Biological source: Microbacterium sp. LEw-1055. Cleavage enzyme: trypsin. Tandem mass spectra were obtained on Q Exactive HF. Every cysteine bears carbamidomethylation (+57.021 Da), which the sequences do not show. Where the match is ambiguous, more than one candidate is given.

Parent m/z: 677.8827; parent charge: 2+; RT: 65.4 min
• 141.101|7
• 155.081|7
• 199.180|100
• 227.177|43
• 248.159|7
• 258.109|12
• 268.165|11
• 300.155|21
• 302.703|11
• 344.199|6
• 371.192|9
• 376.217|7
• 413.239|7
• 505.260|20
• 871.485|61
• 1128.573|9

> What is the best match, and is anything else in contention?
LLADAPGLVEQTK (prob. 99%)

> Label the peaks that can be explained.
199.180 → a2
871.485 → y8
227.177 → b2
300.155 → int(LAD)
505.260 → y4
258.109 → int(EQ)
268.165 → int(PGL)
371.192 → int(LADA)
1128.573 → y11
248.159 → y2
376.217 → y3
413.239 → b4
155.081 → int(PG)

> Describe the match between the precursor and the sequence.
With a calculated m/z of 677.8825, the error comes to +0.3 ppm.

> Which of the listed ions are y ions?
y2, y3, y4, y8 and y11.

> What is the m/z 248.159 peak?
The identity of the m/z 248.159 peak is y2: the last 2 residues (TK), charge 1+.

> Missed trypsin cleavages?
Missed sites: 0.